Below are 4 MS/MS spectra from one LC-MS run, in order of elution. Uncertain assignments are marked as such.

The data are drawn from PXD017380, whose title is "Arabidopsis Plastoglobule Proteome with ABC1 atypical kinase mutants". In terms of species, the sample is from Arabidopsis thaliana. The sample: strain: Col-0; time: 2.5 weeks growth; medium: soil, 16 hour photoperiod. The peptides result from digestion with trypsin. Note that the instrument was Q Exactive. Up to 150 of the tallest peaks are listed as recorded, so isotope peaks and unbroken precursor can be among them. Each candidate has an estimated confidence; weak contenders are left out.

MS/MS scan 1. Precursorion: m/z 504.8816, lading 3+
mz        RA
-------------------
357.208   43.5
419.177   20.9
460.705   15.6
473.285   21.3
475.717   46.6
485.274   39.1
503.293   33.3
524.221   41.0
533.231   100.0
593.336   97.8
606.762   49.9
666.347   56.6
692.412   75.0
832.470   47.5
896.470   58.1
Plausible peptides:
1. ANDFDLM(ox)YEQVK plus an aluminium ion in place of three protons (+23.958 Da), site not determined	40%
2. something unlisted	60%
Assignments:
| m/z | ion |
|---|---|
| 419.177 | y6(2+) |
| 475.717 | y7(2+) |
| 533.231 | y8(2+) |
| 606.762 | y9(2+) |
| 357.208 | y3-NH3 |
| 524.221 | y8-H2O(2+) |

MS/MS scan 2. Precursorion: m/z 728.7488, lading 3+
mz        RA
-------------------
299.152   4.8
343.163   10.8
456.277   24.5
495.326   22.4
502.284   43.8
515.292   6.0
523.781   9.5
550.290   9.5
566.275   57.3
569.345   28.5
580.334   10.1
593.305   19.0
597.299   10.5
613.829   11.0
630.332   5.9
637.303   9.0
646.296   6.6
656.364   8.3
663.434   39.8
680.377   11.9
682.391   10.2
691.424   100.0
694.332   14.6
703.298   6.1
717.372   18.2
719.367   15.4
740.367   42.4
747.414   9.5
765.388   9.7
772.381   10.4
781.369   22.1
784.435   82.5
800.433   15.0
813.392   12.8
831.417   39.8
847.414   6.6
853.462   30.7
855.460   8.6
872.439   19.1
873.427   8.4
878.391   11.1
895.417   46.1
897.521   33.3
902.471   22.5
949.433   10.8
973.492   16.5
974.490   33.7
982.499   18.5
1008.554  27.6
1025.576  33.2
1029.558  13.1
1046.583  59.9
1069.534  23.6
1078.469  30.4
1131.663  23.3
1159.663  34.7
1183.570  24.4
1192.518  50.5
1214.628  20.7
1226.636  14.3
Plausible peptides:
1. AGRPIPVPNSGIQISQLGH(ox)VK	35%
2. something unlisted	65%
Assignments:
| m/z | ion |
|---|---|
| 569.345 | y5 |
| 784.435 | y7 |
| 897.521 | y8 |
| 1025.576 | y9 |
| 747.414 | y14(2+) |
| 691.424 | b7 |
| 1046.583 | b11 |
| 1159.663 | b12 |
| 580.334 | b12(2+) |
| 680.377 | y6-NH3 |
| 1008.554 | y9-NH3 |
| 1029.558 | b11-NH3 |
| 663.434 | a7 |
| 1131.663 | a12 |
| 597.299 | internal PNSGIQ |

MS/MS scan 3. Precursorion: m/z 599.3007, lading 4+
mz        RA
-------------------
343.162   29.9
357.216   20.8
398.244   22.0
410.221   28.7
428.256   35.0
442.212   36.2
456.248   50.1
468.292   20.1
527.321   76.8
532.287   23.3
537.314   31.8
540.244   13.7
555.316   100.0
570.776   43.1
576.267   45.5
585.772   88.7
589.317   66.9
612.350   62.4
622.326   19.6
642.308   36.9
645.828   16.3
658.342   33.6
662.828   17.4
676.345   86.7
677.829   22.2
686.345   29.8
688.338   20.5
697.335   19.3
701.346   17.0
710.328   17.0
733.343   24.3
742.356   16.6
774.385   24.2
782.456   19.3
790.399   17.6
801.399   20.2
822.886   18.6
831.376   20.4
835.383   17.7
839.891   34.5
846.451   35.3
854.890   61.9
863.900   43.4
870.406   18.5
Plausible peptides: not identified

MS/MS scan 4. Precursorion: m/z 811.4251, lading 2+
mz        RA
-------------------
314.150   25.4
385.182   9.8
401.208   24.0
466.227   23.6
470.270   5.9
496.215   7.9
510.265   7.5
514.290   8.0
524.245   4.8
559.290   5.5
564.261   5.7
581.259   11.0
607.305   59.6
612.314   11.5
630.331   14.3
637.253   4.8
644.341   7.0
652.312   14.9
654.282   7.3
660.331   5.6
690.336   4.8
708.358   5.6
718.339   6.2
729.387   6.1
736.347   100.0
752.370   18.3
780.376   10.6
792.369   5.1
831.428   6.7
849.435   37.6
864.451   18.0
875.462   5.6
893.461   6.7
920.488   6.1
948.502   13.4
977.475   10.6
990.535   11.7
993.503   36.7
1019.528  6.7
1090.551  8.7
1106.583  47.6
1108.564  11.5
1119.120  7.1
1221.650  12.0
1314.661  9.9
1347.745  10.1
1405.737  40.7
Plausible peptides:
1. ITGEILEIVAGANAQV with an aluminium ion in place of three protons (+23.958 Da) (unlocalised)	40%
2. something unlisted	60%
Assignments:
| m/z | ion |
|---|---|
| 559.290 | y6 |
| 630.331 | y7 |
| 729.387 | y8 |
| 1108.564 | y11 |
| 1221.650 | y12 |
| 401.208 | b4 |
| 514.290 | b5 |
| 780.376 | b7 |
| 893.461 | b8 |
| 977.475 | y10-H2O |
| 1090.551 | y11-H2O |